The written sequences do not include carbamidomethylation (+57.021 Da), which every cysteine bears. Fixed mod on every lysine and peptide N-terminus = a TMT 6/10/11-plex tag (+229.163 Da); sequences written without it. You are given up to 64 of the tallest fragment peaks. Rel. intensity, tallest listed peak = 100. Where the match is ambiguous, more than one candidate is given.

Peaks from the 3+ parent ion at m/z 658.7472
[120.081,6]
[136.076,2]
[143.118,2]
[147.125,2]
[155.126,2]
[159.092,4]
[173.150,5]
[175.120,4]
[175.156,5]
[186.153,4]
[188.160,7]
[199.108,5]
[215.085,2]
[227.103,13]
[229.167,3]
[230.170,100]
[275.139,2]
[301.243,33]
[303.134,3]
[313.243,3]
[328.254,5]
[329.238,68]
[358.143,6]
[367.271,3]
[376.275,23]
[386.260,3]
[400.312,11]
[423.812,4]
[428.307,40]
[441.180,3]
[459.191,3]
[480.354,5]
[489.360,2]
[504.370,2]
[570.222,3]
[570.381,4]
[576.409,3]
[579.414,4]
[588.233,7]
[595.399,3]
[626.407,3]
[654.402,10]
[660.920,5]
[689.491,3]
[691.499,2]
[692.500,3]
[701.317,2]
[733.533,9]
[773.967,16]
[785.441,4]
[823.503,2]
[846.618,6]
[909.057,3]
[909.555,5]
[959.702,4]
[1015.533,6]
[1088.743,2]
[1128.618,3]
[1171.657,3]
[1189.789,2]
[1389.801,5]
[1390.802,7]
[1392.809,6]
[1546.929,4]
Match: VVPEMTEILKK (99%)
Mods: only the fixed ones
Molecular formula: C82[13C]12H163N16[15N]3O23S
Calculated mass: 1973.2204 Da
Precursor mass error: -0.3 ppm
Explained intensity: 77%
Bond coverage: 9 of 10
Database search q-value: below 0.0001
Protein's organism: Mus musculus
Order taken from the database: P3-E4
What each peak is: tag ion (230.170); b1 (329.238); b2 (428.307); a1 (301.243); y1 (376.275); y9++ (773.967); int PE (227.103); a2 (400.312); b4 (654.402); y2 (733.533); int PEMTE (588.233); b7 (1015.533); y3 (846.618); int PEM (358.143); y4++ (480.354); y7++ (660.920); int PE-CO (199.108); y4 (959.702); b5 (785.441); y3++ (423.812); y9 (1546.929); y6++ (595.399); b8 (1128.618); y2++ (367.271); int PEMT (459.191); a4 (626.407); y10++ (823.503); int PEMTEI (701.317); y6 (1189.789); y5 (1088.743)

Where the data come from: In terms of species, the sample is from Mus musculus. Recorded for this sample: material: liver. Peptides were produced with trypsin as the protease. Spectra were acquired on Q Exactive HF.